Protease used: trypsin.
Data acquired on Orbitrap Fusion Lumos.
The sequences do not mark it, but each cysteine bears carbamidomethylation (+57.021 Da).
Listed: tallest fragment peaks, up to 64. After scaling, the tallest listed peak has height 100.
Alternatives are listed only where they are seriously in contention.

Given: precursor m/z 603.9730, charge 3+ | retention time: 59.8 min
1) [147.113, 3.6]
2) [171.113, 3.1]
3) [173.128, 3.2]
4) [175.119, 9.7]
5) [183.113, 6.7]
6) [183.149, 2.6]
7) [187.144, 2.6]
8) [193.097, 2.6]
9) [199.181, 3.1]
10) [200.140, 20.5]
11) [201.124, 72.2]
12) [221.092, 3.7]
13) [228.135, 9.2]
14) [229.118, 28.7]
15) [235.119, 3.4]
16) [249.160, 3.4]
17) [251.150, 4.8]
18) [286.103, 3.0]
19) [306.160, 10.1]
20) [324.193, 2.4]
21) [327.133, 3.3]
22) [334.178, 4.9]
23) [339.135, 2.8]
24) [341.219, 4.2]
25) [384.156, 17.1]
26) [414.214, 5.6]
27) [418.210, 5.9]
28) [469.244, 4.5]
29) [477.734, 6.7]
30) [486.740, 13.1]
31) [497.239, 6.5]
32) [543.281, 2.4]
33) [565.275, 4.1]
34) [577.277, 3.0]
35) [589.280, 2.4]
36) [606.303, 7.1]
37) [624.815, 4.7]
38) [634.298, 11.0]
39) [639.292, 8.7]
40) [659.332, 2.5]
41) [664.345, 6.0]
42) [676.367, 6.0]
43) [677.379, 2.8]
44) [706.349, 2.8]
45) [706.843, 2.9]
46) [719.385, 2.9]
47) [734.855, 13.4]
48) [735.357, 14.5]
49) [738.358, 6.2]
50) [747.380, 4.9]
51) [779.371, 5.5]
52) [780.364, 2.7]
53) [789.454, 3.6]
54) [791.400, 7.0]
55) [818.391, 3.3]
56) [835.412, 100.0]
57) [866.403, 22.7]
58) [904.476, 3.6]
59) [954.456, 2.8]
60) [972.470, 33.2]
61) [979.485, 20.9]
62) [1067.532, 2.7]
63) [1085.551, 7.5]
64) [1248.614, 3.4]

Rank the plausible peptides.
{"DLIGYYIHPVGFEMR": "firm, 99%"}

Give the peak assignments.
171.113 (IG internal) | 175.119 (y1) | 193.097 (GY-28 internal) | 201.124 (a2) | 221.092 (GY internal) | 229.118 (b2) | 235.119 (HP internal) | 251.150 (IH internal) | 306.160 (y2) | 324.193 (b3-18) | 327.133 (YY internal) | 334.178 (IGY internal) | 384.156 (GYY internal) | 414.214 (YIH internal) | 418.210 (y7(2+)) | 477.734 (y8-18(2+)) | 486.740 (y8(2+)) | 497.239 (IGYY internal) | 543.281 (y9(2+)) | 577.277 (YYIH internal) | 624.815 (y10(2+)) | 639.292 (y5) | 706.349 (y11(2+)) | 734.855 (y12(2+)) | 735.357 (y12(2+) M+1) | 738.358 (y6) | 791.400 (y13(2+)) | 818.391 (b14(2+)) | 835.412 (y7) | 954.456 (y8-18) | 972.470 (y8) | 1085.551 (y9) | 1248.614 (y10)

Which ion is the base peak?
The peak at m/z 835.412 is y7: the last 7 residues (PVGFEMR), charge 1+.

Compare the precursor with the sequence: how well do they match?
That is an error of +2.9 ppm, since the calculated m/z is 603.9713.